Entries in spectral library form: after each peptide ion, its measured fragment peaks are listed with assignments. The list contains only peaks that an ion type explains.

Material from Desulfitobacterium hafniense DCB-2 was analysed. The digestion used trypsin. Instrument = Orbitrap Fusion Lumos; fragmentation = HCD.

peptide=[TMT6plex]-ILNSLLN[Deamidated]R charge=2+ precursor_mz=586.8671
pic 112.09 / 5 (imm R-NH3)
pic 158.09 / 15 (y(1)-NH3)
pic 175.12 / 100 (y(1))
pic 201.12 / 4 (int. SL)
pic 202.08 / 4 (int. NS)
pic 228.14 / 7 (int. LN)
pic 229.12 / 4 (int. LN[Deamidated])
pic 230.17 / 99 (whole tag)
pic 273.12 / 19 (y(2)-NH3)
pic 290.15 / 6 (y(2))
pic 297.16 / 8 (int. LNS-H2O)
pic 315.17 / 11 (int. LNS)
pic 315.26 / 26 (a(1))
pic 343.26 / 35 (b(1))
pic 386.21 / 7 (y(3)-NH3)
pic 403.23 / 5 (y(3))
pic 428.25 / 5 (int. LNSL)
pic 456.34 / 17 (b(2))
pic 516.32 / 5 (y(4))
pic 570.38 / 27 (b(3))
pic 578.36 / 5 (precursor-NH3²⁺)
pic 603.35 / 9 (y(5))
pic 629.42 / 13 (a(4))
pic 639.41 / 9 (b(4)-H2O)
pic 657.42 / 52 (b(4))
pic 700.37 / 5 (y(6)-NH3)
pic 717.39 / 16 (y(6))
pic 742.51 / 14 (a(5))
pic 752.49 / 5 (b(5)-H2O)
pic 770.50 / 28 (b(5))
pic 830.48 / 34 (y(7))
pic 883.59 / 8 (b(6))
pic 998.61 / 25 (b(7))
Est. probability: 99%

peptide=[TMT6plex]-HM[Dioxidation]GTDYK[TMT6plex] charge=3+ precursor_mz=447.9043
pic 110.07 / 86 (imm H)
pic 136.08 / 31 (imm Y)
pic 184.12 / 5 (b(1)²⁺)
pic 221.06 / 9 (int. M[Dioxidation]G)
pic 230.17 / 100 (whole tag)
pic 265.64 / 43 (b(2)²⁺)
pic 294.15 / 33 (b(3)²⁺)
pic 335.66 / 21 (b(4)-H2O²⁺)
pic 339.24 / 13 (a(1))
pic 367.23 / 79 (b(1))
pic 376.28 / 93 (y(1))
pic 393.18 / 9 (b(5)-H2O²⁺)
pic 402.18 / 8 (b(5)²⁺)
pic 530.26 / 13 (b(2))
pic 539.34 / 46 (y(2))
pic 559.29 / 7 (a(3))
pic 587.28 / 10 (b(3))
pic 654.37 / 23 (y(3))
pic 803.36 / 9 (b(5))
Est. probability: 90%

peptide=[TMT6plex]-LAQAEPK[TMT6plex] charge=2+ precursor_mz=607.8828
pic 200.10 / 4 (int. AQ)
pic 230.17 / 77 (whole tag)
pic 271.14 / 3 (int. AQA)
pic 315.26 / 22 (a(1))
pic 343.26 / 33 (b(1))
pic 376.28 / 11 (y(1))
pic 386.30 / 6 (a(2))
pic 414.29 / 24 (b(2))
pic 473.33 / 100 (y(2))
pic 514.36 / 8 (a(3))
pic 542.35 / 33 (b(3))
pic 584.36 / 8 (y(3)-H2O)
pic 585.40 / 6 (a(4))
pic 598.88 / 2 (precursor-H2O²⁺)
pic 599.37 / 4 (precursor-NH3²⁺)
pic 602.38 / 10 (y(3))
pic 613.39 / 24 (b(4))
pic 673.41 / 16 (y(4))
pic 714.44 / 15 (a(5))
pic 725.41 / 1 (b(5)-NH3)
pic 742.43 / 45 (b(5))
pic 783.46 / 2 (y(5)-H2O)
pic 784.45 / 4 (y(5)-NH3)
pic 801.47 / 9 (y(5))
pic 839.49 / 2 (b(6))
pic 854.50 / 1 (y(6)-H2O)
pic 872.51 / 21 (y(6))
Est. probability: 99%

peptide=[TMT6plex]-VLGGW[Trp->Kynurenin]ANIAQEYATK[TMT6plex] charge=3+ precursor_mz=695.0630
pic 136.08 / 22 (imm Y)
pic 200.10 / 15 (int. AQ)
pic 230.17 / 94 (whole tag)
pic 258.11 / 11 (int. QE)
pic 301.25 / 11 (a(1))
pic 329.15 / 8 (int. AQE)
pic 329.24 / 33 (b(1))
pic 376.28 / 54 (y(1))
pic 442.33 / 29 (b(2))
pic 477.33 / 70 (y(2))
pic 499.35 / 23 (b(3))
pic 548.36 / 68 (y(3))
pic 556.37 / 35 (b(4))
pic 711.43 / 55 (y(4))
pic 746.44 / 40 (b(5))
pic 817.48 / 37 (b(6))
pic 822.46 / 9 (y(5)-H2O)
pic 840.47 / 30 (y(5))
pic 903.53 / 9 (a(7))
pic 914.50 / 17 (b(7)-NH3)
pic 931.52 / 100 (b(7))
pic 951.51 / 12 (y(6)-NH3)
pic 968.53 / 17 (y(6))
pic 1016.61 / 8 (a(8))
pic 1039.57 / 18 (y(7))
pic 1044.61 / 15 (b(8))
pic 1115.65 / 17 (b(9))
Est. probability: 90%